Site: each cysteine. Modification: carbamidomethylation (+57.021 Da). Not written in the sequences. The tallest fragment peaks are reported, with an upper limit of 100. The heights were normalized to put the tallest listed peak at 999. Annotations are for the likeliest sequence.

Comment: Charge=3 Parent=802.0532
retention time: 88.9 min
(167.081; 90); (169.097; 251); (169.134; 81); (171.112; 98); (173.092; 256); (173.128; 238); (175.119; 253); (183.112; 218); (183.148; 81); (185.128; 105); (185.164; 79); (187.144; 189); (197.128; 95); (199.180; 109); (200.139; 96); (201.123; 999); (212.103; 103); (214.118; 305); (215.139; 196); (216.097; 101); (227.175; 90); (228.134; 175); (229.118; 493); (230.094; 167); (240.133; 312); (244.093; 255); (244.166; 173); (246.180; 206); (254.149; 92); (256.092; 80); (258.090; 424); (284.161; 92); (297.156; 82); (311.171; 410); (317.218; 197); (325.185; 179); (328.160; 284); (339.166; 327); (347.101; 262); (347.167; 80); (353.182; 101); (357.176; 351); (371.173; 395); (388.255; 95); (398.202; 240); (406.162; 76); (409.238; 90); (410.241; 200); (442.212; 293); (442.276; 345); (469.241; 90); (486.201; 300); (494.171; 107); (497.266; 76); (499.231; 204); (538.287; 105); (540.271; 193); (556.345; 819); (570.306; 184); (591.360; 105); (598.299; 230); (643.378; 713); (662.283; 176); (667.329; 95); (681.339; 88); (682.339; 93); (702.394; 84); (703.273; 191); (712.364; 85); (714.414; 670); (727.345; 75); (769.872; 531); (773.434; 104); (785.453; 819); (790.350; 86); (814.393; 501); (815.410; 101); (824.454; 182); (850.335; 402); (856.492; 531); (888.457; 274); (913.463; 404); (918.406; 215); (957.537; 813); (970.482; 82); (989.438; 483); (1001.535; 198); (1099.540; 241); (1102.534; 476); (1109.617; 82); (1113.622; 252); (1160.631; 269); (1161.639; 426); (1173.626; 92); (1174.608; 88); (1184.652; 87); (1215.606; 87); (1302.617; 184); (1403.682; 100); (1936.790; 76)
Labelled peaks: y2 246.180, y3 317.218, y4 388.255, y6 556.345, y7 643.378, y8 714.414, y9 785.453, y10 856.492, y11 957.537, y13 1113.622, y14 1184.652, b2 229.118, b3 357.176, b6 703.273, b7 850.335, b3-H2O 339.166, a2 201.123, internal AAA 214.118, internal AGV 228.134, internal PAA 240.133, internal PAAA 311.171, internal DCA 347.101, internal PCL 371.173, internal PAAAV 410.241, internal PCLA 442.212, internal DCAF 494.171, internal PCLAG 499.231, internal PCLAGV 598.299
Suggested sequence: DLQDCAFPCLAGVTAAASPAAAVK
Estimated confidence: 0.90
Modified residues: only the fixed ones
Elemental formula: C103H166N28O34S2
Error: -7.7 ppm
Bond coverage: 15 of 23
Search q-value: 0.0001
Protein match: Lactate/malate dehydrogenase C-terminal domain-containing protein (PANT1444_LOCUS18925, A0A7S0NDM3)
Protein positions: 132-155
Measured neutral mass: 2403.138 Da

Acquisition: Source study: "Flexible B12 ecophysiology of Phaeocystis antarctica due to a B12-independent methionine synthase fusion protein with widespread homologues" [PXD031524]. Species of origin: Phaeocystis antarctica. Protein digestion was performed with trypsin. Mass spectrometer: Q Exactive.